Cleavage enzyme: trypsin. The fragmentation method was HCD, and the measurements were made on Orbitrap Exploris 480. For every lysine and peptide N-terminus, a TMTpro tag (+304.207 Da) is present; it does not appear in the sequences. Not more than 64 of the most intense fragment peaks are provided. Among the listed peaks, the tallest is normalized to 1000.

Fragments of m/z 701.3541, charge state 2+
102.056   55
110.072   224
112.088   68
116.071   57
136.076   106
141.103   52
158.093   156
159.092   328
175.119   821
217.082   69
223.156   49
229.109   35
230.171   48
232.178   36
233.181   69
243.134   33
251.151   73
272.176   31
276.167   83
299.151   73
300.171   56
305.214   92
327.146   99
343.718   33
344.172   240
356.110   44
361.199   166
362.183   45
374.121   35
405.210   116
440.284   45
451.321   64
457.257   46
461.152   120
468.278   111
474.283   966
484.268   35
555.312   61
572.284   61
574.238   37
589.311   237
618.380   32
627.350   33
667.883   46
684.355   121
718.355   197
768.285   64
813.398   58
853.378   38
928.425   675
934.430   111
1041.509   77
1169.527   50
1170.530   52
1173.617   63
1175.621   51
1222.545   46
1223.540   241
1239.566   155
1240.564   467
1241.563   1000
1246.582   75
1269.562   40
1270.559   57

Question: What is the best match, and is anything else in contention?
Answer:
#1 YSEEDIWR (prob. 0.99)

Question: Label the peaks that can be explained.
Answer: 175.119 y1, 361.199 y2, 474.283 y3, 589.311 y4, 718.355 y5, 934.430 y7, 468.278 b1, 555.312 b2, 684.355 b3, 813.398 b4, 928.425 b5, 1041.509 b6, 158.093 y1-NH3, 344.172 y2-NH3, 457.257 y3-NH3, 572.284 y4-NH3, 440.284 a1, 217.082 SE internal, 272.176 IW-CO internal, 300.171 IW internal, 356.110 EED-H2O internal, 374.121 EED internal, 461.152 SEED internal, 102.056 imm(E), 112.088 imm(R-NH3), 136.076 imm(Y), 159.092 imm(W), 305.214 tag ion

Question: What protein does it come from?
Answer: ATP-binding cassette sub-family C member 3 (Abcc3, B2RX12), residues 1386 to 1393.